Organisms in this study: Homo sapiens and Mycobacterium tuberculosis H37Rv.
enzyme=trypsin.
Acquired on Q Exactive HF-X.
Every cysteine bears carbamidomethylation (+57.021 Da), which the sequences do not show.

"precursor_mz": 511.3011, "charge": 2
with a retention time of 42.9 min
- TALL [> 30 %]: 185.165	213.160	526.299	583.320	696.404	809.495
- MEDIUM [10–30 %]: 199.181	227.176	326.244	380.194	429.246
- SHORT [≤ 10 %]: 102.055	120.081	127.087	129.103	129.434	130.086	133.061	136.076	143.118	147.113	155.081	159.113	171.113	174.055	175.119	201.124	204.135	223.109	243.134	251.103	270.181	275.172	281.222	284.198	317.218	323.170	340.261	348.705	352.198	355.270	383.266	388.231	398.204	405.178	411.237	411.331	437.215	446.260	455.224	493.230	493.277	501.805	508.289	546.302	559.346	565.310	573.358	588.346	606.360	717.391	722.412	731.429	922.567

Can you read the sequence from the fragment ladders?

Precursor: m/z 511.3011; charge: 2+; neutral mass: 1020.588 Da.

y series from the C-terminal end, starting value H2O + H+ (19.018):
y1 147.113: +128.095 = K
y2 204.135: +57.022 = G
y3 317.218: +113.083 = L/I
y4 446.260: +129.042 = E
y5 559.346: +113.086 = L/I
y6 722.412: +163.066 = Y
Difference between MH+ and the last y ion: 299.18 = maybe L/I + W; order not shown

Combined: <299.18>YLELGK. These steps give only the mass of each gap. Read L as L or I.

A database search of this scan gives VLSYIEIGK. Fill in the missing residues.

VLS weighs 299.185, for the gap of 299.18.
The peptide's calculated mass is 1020.586 Da.

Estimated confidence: 99%
Fragment ions:
y1	147.113
y2	204.135
y3	317.218
y4	446.260
y5	559.346
y6	722.412
b2	213.160
y1-H2O	129.103
y1-NH3	130.086
a2	185.165
internal SYIE	493.230
Imm-E	102.055
Imm-Y	136.076